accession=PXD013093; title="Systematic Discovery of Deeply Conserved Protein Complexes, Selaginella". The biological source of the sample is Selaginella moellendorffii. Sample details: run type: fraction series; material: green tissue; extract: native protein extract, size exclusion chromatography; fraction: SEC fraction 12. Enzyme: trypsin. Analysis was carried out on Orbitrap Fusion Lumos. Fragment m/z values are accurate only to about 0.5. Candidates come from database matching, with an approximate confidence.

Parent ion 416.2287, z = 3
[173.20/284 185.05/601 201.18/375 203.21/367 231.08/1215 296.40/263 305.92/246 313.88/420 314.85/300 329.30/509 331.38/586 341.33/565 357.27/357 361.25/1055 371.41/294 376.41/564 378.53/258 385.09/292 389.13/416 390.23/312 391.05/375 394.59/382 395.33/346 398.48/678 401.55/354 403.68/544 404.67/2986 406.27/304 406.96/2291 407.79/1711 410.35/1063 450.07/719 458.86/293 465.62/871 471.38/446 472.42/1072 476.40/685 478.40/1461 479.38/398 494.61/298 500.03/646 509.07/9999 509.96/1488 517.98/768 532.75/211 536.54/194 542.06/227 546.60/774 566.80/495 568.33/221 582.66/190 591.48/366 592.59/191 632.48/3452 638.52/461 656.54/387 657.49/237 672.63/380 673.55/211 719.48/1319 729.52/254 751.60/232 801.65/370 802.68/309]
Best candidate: DDSKPLLM[Oxidation]AIK
Certainty: firm, 99%
PTMs: oxidation on M8; Theoretical neutral mass: 1245.6639 Da; Bond coverage: 6 of 10; Observed mass: 1245.664 Da
Peak labels: 203.21 a_2, 231.08 b_2, 331.38 y_3, 410.35 precursor-18(3+), 465.62 y_8(2+), 478.40 y_4, 479.38 y_4 M+1, 509.07 y_9(2+), 591.48 y_5, 592.59 y_5 M+1, 656.54 b_6, 801.65 y_7